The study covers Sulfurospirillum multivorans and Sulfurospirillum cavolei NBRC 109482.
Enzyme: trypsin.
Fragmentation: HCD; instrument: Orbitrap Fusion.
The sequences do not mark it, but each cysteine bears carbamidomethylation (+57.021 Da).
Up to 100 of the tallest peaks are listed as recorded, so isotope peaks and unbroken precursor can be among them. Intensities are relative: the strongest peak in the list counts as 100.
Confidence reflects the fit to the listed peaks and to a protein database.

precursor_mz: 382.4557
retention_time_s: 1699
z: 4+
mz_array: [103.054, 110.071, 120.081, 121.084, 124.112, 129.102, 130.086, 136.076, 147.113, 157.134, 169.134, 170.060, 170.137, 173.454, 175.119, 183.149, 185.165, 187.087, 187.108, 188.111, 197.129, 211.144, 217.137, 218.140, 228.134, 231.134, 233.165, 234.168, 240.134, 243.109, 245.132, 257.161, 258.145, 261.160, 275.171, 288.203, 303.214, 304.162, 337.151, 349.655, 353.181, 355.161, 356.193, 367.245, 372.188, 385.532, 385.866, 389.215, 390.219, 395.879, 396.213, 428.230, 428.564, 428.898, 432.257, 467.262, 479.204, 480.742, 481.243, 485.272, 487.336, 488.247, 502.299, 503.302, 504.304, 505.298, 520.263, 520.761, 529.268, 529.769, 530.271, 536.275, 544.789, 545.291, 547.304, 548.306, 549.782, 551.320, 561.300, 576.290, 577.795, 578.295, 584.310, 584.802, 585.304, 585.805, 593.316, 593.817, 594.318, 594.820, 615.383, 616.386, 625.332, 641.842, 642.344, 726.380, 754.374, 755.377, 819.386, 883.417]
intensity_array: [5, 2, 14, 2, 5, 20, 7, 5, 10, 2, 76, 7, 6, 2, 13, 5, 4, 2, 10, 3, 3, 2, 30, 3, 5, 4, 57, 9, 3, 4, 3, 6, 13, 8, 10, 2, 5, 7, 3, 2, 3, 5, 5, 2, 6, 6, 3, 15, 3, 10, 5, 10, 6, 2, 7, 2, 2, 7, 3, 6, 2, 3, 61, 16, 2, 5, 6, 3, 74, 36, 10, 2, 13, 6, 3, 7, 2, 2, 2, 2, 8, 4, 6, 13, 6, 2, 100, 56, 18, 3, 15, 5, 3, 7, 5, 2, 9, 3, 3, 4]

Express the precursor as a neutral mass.
1525.794 Da. Working: subtract the proton mass 1.00728 from the m/z, then multiply by 4.

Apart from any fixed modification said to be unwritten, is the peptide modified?
The answer is no.

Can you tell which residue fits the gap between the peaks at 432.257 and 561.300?
For a gap of 129.043, the match is glutamate (E), with residue mass 129.043.

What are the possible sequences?
LMPPLREEEERK
Chance of being right: 0.99

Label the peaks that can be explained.
- 129.102: y1-H2O
- 130.086: y1-NH3
- 147.113: y1
- 217.137: a2
- 218.140: a2 13C
- 245.132: b2
- 303.214: y2
- 367.245: internal PLR
- 395.879: y9^3
- 396.213: y9^3 13C
- 428.230: y10^3
- 428.564: y10^3 13C
- 428.898: y10^3 13C2
- 432.257: y3
- 488.247: y7^2
- 536.275: y8-NH3^2
- 544.789: y8^2
- 545.291: y8^2 13C
- 561.300: y4
- 584.310: y9-H2O^2
- 584.802: y9-NH3^2
- 585.304: y9-NH3^2 13C
- 585.805: y9-NH3^2 13C2
- 593.316: y9^2
- 593.817: y9^2 13C
- 594.318: y9^2 13C2
- 594.820: y9^2 13C3
- 625.332: internal PLREE
- 641.842: y10^2
- 642.344: y10^2 13C
- 754.374: internal PLREEE
- 755.377: internal PLREEE 13C
- 819.386: y6

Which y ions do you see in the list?
y1, y2, y3, y4, y6, y7, y8, y9 and y10.

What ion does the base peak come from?
That's y9^2 at m/z 593.316, in other words the last 9 residues (PLREEEERK), charge 2+.

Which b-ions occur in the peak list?
b2.

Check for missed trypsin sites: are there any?
The enzyme failed to cut after R6 and R11, giving a count of 2.